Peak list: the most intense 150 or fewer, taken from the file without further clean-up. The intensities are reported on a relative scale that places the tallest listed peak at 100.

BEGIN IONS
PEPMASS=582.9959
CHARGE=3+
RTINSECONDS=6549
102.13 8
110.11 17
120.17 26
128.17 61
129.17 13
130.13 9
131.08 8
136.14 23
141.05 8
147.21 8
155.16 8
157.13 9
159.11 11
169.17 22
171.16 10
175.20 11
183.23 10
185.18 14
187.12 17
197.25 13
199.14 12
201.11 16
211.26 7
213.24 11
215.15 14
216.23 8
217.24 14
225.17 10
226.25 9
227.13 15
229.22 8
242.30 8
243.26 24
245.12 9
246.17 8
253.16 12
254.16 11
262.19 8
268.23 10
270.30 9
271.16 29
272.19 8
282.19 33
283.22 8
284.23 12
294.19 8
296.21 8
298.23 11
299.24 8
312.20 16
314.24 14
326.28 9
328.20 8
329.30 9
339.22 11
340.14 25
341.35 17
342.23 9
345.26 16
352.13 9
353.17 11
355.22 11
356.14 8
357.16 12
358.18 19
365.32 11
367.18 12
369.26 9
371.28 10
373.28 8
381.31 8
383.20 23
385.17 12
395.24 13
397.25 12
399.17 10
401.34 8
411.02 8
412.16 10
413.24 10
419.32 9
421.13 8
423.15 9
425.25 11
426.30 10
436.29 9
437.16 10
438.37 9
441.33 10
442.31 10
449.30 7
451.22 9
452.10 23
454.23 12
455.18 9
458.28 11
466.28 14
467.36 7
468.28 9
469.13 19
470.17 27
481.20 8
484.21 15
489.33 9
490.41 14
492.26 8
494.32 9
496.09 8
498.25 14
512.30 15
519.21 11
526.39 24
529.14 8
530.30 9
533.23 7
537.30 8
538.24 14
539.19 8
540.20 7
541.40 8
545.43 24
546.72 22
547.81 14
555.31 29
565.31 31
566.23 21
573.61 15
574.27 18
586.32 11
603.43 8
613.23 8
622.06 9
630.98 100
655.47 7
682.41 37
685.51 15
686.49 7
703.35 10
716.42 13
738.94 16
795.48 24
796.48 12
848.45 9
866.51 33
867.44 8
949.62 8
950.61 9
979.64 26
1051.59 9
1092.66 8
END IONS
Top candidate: [Acetyl]-LDSEPALIALHSLLGR (highly likely)
Modified residues: acetylation on the N-terminus
Chemical formula: C78H131N21O24
Calculated monoisotopic mass: 1745.9676 Da
Precursor mass error: -1.0 ppm
Matched intensity: 26%
Backbone bonds with an ion: 12 of 15
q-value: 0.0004
Residues the ladder does not order: L1-D2, P5-A6, L14-G15
Assignments: 175.20 [y1]; 345.26 [y3]; 458.28 [y4]; 545.43 [y5]; 682.41 [y6]; 795.48 [y7]; 866.51 [y8]; 979.64 [y9]; 490.41 [y9++]; 1092.66 [y10]; 630.98 [y12++]; 738.94 [y14++]; 271.16 [b2]; 358.18 [b3]; 533.23 [b10++]; 157.13 [y1-H2O]; 215.15 [y2-NH3]; 253.16 [b2-H2O]; 340.14 [b3-H2O]; 128.17 [a1]; 441.33 [b8++ or y4-NH3]; 110.11 [imm H]; 867.44 [y8 M+1]

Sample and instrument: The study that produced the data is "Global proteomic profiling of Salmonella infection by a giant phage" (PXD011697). The sample: organism: Salmonella enterica serovar Typhimurium; material: cells; medium: M9CA medium with glucose. Protease used: trypsin. Source instrument: Orbitrap Fusion Lumos. Fragment tolerance: 0.5 m/z.